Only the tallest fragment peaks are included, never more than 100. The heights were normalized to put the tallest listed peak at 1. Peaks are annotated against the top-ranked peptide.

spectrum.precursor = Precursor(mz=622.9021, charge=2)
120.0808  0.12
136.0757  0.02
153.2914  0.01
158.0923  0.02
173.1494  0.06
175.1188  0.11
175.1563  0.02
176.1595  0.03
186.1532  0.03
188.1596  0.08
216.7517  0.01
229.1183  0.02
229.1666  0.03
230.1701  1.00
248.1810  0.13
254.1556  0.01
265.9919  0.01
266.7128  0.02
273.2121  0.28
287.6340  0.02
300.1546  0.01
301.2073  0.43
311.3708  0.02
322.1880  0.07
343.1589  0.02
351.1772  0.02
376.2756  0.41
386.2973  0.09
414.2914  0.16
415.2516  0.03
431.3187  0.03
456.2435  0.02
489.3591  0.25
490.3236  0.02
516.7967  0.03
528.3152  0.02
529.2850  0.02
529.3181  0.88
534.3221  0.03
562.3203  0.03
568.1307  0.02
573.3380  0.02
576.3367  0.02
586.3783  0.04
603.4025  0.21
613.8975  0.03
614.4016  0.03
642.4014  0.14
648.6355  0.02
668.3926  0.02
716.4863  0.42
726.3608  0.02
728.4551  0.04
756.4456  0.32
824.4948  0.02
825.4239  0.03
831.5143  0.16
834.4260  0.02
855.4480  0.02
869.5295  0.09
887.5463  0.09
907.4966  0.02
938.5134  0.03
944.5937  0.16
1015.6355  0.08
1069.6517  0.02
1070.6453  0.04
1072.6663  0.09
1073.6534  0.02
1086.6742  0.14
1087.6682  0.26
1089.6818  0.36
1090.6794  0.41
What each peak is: y1 at 376.2756 | y2 at 489.3591 | y3 at 603.4025 | y4 at 716.4863 | y5 at 831.5143 | y6 at 944.5937 | b1 at 301.2073 | b2 at 414.2914 | b3 at 529.3181 | b4 at 642.4014 | b5 at 756.4456 | b6 at 869.5295 | y3-NH3 at 586.3783 | a1 at 273.2121 | a2 at 386.2973 | a5 at 728.4551 | precursor-H2O^2 at 613.8975 | int. LD at 229.1183 | int. DIN at 343.1589 | int. LDIN at 456.2435 | intact tag at 230.1701 | precursor-H2O^2 isotope at 614.4016
Candidate sequences:
  (tmt)-ALDINIK(tmt) - 55%
  (tmt)-ALDLNLK(tmt) - 40%
I/L variants: identical fragment masses.

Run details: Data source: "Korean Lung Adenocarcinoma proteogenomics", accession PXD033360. Sample source (organism): Homo sapiens. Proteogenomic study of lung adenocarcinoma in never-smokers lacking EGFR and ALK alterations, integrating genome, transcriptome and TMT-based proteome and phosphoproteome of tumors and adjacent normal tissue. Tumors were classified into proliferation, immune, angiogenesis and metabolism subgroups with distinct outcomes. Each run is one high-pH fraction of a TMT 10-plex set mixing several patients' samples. Sample details: material: lung tissue; clinical group: never-smoker lung adenocarcinoma without EGFR or ALK alteration; extract: tryptic peptides, high-pH reversed-phase fraction, global proteome; fraction: 10. The protease used was trypsin. Acquisition details: instrument Q Exactive, fragmentation HCD.